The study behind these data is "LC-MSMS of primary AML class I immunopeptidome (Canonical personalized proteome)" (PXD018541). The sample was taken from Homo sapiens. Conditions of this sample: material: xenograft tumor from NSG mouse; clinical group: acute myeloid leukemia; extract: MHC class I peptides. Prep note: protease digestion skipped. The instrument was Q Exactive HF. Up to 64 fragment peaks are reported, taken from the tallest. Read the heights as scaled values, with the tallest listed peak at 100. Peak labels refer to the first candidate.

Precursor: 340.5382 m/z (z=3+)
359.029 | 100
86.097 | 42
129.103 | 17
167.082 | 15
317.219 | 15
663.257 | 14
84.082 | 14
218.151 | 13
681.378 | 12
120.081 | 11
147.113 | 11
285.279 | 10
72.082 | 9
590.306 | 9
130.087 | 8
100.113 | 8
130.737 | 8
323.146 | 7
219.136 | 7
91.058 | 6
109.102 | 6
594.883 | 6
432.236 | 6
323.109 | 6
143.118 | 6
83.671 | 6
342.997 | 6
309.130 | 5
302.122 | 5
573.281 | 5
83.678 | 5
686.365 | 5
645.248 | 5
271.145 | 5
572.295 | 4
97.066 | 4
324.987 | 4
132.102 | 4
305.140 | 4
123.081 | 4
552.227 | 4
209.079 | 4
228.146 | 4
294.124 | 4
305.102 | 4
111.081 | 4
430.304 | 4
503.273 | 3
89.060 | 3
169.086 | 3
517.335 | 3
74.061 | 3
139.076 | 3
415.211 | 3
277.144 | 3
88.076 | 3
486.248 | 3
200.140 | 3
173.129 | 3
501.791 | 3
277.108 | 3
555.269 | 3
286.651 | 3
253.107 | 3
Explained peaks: 147.11 y1, 74.06 y1^2+, 218.15 y2, 317.22 y3, 430.30 y4, 517.34 y5, 432.24 b3, 503.27 b4, 590.31 b5, 129.10 y1-H2O, 130.09 y1-NH3, 200.14 y2-H2O, 415.21 b3-NH3, 486.25 b4-NH3, 572.30 b5-H2O, 573.28 b5-NH3, 286.65 b5-H2O^2+, 686.37 b6-NH3, 72.08 imm. V, 84.08 imm. K-NH3, 86.10 imm. L/I, 120.08 imm. F
First choice: QRFASIVAK
Certainty: almost certain
Runners-up: none
PTMs: none; Calculated monoisotopic mass: 1018.5924 Da; Error: +0.4 ppm; Intensity explained: 38%; Bond coverage: 6 of 8; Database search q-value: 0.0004; Observed mass: 1018.593 Da; Order not fixed by the main ion series: Q1-F3